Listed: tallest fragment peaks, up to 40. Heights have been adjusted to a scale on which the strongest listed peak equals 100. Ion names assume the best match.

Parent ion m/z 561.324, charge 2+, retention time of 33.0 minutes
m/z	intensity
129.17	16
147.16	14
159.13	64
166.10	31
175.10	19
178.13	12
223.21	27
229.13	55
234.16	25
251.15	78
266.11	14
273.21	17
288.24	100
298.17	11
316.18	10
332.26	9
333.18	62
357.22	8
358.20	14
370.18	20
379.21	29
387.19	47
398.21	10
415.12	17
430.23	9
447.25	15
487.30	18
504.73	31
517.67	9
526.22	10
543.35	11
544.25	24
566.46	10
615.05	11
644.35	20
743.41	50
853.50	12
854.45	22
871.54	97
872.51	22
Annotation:
* 175.10 = y(1)
* 223.21 = a(2)
* 251.15 = b(2)
* 266.11 = y(4)(2+)
* 288.24 = y(2)
* 379.21 = b(3)
* 504.73 = y(8)(2+)
* 644.35 = y(5)
* 743.41 = y(6)
* 853.50 = y(7)-18
* 854.45 = y(7)-17
* 871.54 = y(7)
* 872.51 = y(7) iso1
Rank 1: LHQVLQDLR (0.99)
Calculated monoisotopic mass: 1120.6353 Da | Share of listed intensity explained: 48% | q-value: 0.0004 | Protein: Protein diaphanous homolog 1 (DIAPH1, O60610) | Position in protein: 343-351 | Taxon: Homo sapiens | Specificity: one end was not made by the enzyme | Order taken from the database: Q6-D7

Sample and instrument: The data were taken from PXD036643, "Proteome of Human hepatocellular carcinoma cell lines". Sample organism: Homo sapiens. Sample details: run type: fraction series; strain: HCCLM3; material: cultured cells; health: hepatocellular carcinoma; medium: DMEM with 10% fetal bovine serum; extract: whole-cell lysate tryptic peptides, high-pH reversed-phase fractionated; fraction: 5. Proteins were proteolysed with trypsin. MS2 spectra: HCD, acquired on Q Exactive HF. Expect fragment mass errors of up to 0.5 m/z.